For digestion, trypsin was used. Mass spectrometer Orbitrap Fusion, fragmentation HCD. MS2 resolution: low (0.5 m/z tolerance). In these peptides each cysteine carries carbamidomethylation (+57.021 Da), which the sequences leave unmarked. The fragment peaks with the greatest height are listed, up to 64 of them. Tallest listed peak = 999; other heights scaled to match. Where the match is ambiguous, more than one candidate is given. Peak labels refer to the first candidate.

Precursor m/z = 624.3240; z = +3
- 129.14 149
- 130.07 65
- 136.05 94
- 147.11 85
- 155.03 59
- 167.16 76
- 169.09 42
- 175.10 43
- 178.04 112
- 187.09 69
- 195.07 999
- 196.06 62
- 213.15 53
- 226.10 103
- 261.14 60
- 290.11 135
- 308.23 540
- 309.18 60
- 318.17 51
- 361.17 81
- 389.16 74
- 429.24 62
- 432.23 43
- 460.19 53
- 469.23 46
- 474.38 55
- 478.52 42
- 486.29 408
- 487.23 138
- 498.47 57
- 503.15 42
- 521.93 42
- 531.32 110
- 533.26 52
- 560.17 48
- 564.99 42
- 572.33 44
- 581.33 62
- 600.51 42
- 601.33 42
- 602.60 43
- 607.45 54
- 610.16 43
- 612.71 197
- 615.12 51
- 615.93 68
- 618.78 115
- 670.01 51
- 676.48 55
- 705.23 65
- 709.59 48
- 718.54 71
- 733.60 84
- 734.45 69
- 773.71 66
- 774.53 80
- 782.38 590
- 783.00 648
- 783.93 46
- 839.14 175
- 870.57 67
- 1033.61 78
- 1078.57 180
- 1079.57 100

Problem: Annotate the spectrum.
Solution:
147.11 y1 +K
261.14 y2 +N
318.17 y3 +G
389.16 y4 +A
486.29 y5 +P
601.33 y6 +D
870.57 y8 +LR
1033.61 y9 +Y
670.01 y12²⁺ +YAA
782.38 y15²⁺ +PGA
839.14 y16²⁺ +L
195.07 b2 +GH
308.23 b3 +L
533.26 b6 +PGA
129.14 y1-H2O
469.23 y5-NH3
178.04 b2-NH3
290.11 b3-H2O
167.16 a2
136.05 imm Y
487.23 y5 isotope

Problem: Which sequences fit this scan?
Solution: {"GHLPGAYAAYLRDPAGNK": "99%"}

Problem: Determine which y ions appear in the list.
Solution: y1, y2, y3, y4, y5, y6, y8, y9, y12, y15 and y16.